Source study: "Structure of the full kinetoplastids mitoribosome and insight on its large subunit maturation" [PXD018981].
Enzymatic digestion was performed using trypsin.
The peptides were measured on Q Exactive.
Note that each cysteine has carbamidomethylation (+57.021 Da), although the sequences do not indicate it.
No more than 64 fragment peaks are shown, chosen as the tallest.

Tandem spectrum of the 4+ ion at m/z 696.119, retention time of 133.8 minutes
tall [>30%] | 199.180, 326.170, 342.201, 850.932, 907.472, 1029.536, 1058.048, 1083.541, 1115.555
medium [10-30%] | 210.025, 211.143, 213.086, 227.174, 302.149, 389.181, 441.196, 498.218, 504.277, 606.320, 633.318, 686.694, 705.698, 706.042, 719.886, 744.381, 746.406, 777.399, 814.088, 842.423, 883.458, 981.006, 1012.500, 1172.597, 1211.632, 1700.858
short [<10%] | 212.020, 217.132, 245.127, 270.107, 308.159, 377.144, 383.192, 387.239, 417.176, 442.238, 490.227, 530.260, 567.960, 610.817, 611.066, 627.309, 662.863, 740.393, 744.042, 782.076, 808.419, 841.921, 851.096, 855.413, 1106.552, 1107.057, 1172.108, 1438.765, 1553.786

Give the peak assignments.
y4 at 504.277 | y5 at 633.318 | y6 at 746.406 | y7 at 883.458 | y7^2 at 442.238 | y8 at 1012.500 | y9 at 1083.541 | y10 at 1211.632 | y10^2 at 606.320 | y11^2 at 662.863 | y12 at 1438.765 | y12^2 at 719.886 | y13 at 1553.786 | y13^2 at 777.399 | y14 at 1700.858 | y14^2 at 850.932 | y15^2 at 907.472 | y16^2 at 981.006 | y17^2 at 1029.536 | y17^3 at 686.694 | y18^2 at 1058.048 | y18^3 at 705.698 | y19^2 at 1115.555 | y19^3 at 744.042 | y20^2 at 1172.108 | y21^3 at 814.088 | y21^4 at 610.817 | b2 at 227.174 | b3 at 342.201 | y5-H2O^2 at 308.159 | y14-H2O^2 at 841.921 | y14-NH3^2 at 842.423 | y19-H2O^2 at 1106.552 | y19-NH3^2 at 1107.057 | a2 at 199.180 | internal-PL at 211.143 | internal-DP at 213.086 | internal-PF-CO at 217.132 | internal-PF at 245.127 | internal-DGP at 270.107 | internal-GPF at 302.149 | internal-LDP at 326.170 | internal-FDN at 377.144 | internal-PLDG at 383.192 | internal-DGPF at 417.176 | internal-DPLD at 441.196 | internal-IFDN at 490.227 | internal-PLDGPF at 627.309 | y21^4 13C at 611.066 | y19^3 13C at 744.381

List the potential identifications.
LLDPLDGPFIFDNIKAEHIETVER
Match probability: 99%